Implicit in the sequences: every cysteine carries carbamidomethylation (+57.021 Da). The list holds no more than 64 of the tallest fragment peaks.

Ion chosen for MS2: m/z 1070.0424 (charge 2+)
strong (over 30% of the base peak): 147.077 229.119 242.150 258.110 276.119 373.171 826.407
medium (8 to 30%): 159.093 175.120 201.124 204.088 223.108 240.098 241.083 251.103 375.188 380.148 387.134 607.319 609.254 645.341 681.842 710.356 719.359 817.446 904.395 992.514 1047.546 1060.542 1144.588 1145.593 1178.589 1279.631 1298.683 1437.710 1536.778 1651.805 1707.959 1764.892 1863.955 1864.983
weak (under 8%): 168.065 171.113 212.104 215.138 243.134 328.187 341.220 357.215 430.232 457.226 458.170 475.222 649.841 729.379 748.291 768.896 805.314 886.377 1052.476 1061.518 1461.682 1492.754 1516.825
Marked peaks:
* 258.110 = y2-H2O
* 147.077 = y1
* 826.407 = b15++
* 276.119 = y2
* 373.171 = internal-TGVD
* 229.119 = internal-VE
* 242.150 = b2
* 375.188 = y3
* 1178.589 = b10
* 1863.955 = b17
* 1651.805 = b15
* 607.319 = b5
* 681.842 = b12-H2O++
* 1536.778 = b14
* 1437.710 = b13
* 1764.892 = b16
* 1279.631 = b11
* 719.359 = b13++
* 201.124 = internal-VE-CO
* 1047.546 = b9
* 710.356 = b13-H2O++
* 328.187 = internal-VDI
* 341.220 = b3
* 475.222 = internal-ITEM
* 768.896 = b14++
* 215.138 = internal-IT
* 1061.518 = precursor-NH3++
Peptide call: LQVEHPITEMTTGVDIVEQ (very high, 99%)
Calculated monoisotopic mass: 2138.0565 Da; Error: +6.4 ppm; Matched intensity: 57%; Protein: Propionyl-CoA carboxylase alpha chain, mitochondrial (NEMVEDRAFT_v1g171935, A7SLP5); Position in protein: 329-347; Species: Nematostella vectensis; Order taken from the database: L1-Q2, E4-H5, P6-E9, T12-G13

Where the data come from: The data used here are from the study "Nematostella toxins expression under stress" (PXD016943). The sample comes from Nematostella vectensis. Peptides were produced with trypsin as the protease. Precursors were fragmented using HCD; instrument: Q Exactive.